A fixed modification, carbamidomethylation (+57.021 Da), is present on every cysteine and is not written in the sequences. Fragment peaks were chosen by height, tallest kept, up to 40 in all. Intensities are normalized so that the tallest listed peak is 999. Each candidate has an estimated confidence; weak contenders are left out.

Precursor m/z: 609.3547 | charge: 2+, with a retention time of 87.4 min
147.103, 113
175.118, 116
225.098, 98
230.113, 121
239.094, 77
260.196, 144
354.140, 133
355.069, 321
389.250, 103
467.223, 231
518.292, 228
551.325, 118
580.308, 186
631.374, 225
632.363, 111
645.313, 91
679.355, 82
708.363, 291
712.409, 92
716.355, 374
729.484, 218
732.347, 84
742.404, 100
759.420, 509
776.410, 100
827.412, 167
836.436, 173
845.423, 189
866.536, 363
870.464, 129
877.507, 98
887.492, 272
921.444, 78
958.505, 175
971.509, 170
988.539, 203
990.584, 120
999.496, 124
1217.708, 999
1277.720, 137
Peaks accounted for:
- 260.196: y2
- 729.484: y7
- 866.536: y8
- 645.313: b6
- 732.347: b7
- 845.423: b8
- 958.505: b9
- 827.412: b8-H2O
Peptide call: GFFHGVSLILK
Probability: 99%
Modifications: none
Elemental formula: C60H92N14O13
Monoisotopic mass: 1216.6968 Da
Precursor error: -1.6 ppm
Share of listed intensity explained: 19%
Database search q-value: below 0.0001
Source protein: Citrate transport protein (g.42918, A0A1B6GPJ7)
Order not fixed by the main ion series: G1-F3, G5-V6, L10-K11
Further peaks fit a co-eluting peptide: SHELLQMTQQLETLR, charge 3, m/z 609.65; its peaks: y1 175.118, b2 225.098, b3 354.140, y3 389.250, b4 467.223, y4 518.292, b5 580.308, y5 631.374, b6 708.363, y7 887.492, y8 988.539

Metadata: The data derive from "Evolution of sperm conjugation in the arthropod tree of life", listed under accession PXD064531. Conditions of this sample: organism: Cuerna striata; material: spermatostyles (pooled from several males); extract: SDS-PAGE gel slice, in-gel tryptic digest; fraction: gel slice 2. Enzyme used for proteolysis: trypsin. What were the spectra measured on? Orbitrap Fusion Lumos.